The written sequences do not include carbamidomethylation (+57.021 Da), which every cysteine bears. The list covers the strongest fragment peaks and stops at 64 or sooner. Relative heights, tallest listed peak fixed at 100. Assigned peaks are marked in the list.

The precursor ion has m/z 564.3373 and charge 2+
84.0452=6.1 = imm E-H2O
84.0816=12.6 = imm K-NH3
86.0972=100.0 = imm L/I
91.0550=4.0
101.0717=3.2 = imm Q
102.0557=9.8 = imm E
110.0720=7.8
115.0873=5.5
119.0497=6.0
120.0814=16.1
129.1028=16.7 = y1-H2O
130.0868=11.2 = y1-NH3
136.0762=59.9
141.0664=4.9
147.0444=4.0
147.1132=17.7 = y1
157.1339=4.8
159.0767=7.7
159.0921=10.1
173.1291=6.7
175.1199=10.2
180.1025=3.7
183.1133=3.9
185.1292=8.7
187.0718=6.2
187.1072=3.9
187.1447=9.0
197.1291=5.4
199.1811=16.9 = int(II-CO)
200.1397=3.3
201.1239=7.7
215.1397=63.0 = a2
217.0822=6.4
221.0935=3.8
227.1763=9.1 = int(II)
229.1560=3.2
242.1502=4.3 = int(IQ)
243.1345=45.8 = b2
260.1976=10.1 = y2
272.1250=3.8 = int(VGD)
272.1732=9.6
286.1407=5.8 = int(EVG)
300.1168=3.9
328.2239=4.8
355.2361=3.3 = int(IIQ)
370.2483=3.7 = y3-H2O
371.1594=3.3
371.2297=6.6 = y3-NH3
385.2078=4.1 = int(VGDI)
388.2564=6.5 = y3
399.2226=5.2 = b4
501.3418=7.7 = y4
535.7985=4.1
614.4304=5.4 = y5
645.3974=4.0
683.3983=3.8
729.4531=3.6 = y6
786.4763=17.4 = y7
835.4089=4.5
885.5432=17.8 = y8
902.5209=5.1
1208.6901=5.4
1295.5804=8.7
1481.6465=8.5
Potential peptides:
  LEVGDIIQIK (prob. 99%)
PTMs: none
Mass error: +0.2 ppm
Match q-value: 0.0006
Protein: UFD1 protein (SMACR_04187, A0A8S8ZMT4)
Organism: Sordaria macrospora
Neutral mass: 1126.660 Da
Residues whose order the peaks leave open: L1-E2

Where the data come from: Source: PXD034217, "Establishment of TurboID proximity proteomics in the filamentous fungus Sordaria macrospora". Sample source (organism): Sordaria macrospora. The digestion used trypsin. For these measurements the instrument was Q Exactive HF. The peak lists were processed by MaxQuant, which moves fragments of known charge to their 1+ m/z.